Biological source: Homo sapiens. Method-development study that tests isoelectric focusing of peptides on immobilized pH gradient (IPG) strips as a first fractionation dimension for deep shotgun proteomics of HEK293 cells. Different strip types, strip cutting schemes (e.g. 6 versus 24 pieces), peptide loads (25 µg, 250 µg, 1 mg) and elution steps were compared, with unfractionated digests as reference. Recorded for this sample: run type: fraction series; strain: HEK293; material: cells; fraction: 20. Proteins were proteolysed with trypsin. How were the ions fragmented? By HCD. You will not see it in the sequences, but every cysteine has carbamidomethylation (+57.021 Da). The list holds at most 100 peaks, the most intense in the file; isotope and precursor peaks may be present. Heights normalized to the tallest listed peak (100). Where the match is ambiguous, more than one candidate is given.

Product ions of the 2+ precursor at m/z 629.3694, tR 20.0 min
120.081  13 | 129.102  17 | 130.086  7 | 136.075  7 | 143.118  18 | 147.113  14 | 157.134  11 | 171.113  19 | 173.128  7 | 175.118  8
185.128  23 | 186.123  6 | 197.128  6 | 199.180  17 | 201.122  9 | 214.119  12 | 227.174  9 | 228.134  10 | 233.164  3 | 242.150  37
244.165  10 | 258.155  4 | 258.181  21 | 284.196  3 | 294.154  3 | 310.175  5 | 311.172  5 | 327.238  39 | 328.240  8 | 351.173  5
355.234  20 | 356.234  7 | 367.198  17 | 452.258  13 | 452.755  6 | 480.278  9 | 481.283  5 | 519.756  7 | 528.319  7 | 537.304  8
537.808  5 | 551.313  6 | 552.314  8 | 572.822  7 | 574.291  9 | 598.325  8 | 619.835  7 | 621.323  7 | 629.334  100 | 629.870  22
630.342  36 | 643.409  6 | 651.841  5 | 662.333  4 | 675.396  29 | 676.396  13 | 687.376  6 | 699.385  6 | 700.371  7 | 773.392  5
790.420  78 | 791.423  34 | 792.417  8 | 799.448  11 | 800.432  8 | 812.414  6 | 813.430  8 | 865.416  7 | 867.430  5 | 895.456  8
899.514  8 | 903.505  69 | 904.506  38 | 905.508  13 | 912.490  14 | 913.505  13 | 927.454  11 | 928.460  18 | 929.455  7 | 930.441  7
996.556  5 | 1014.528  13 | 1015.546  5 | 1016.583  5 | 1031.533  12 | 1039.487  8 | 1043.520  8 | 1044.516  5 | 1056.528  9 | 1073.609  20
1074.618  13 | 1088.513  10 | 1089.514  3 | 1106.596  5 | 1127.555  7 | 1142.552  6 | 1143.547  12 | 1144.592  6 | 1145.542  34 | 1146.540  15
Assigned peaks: y1 +K = 147.11; y2 +P = 244.17; y4 +QR = 528.32; y5 +F = 675.40; y6 +N[+0.9840] = 790.42; y7 +I = 903.51; y7^2 = 452.26; y8 +I = 1016.58; y9 +G = 1073.61; y9^2 = 537.30; y10^2 +A = 572.82; b2 +LA = 185.13; b3 +G = 242.15; b4 +I = 355.23; y1-H2O = 129.10; y1-NH3 = 130.09; y6-NH3 = 773.39; b9-H2O = 996.56; a2 = 157.13; a4 = 327.24; int(GII) = 284.20; imm(F) = 120.08; a4+i = 328.24; b4+i = 356.23; y9^2+i = 537.81; y5+i = 676.40; y6+i = 791.42; y7+i = 904.51; y7+2i = 905.51; y9+i = 1074.62
Match: LAGIIN[+0.9840]FQRPK, confident, 99%
PTMs: deamidation on N6; Chemical formula: C58H96N16O15; Precursor mass error: +0.1 ppm; Matched intensity: 43%; Cleavages seen: 9 of 10; Protein: 26S proteasome non-ATPase regulatory subunit 12 (PSMD12, O00232); Protein's organism: Homo sapiens; Precursor neutral mass: 1256.724 Da; Stretches of unproven order: Q8-R9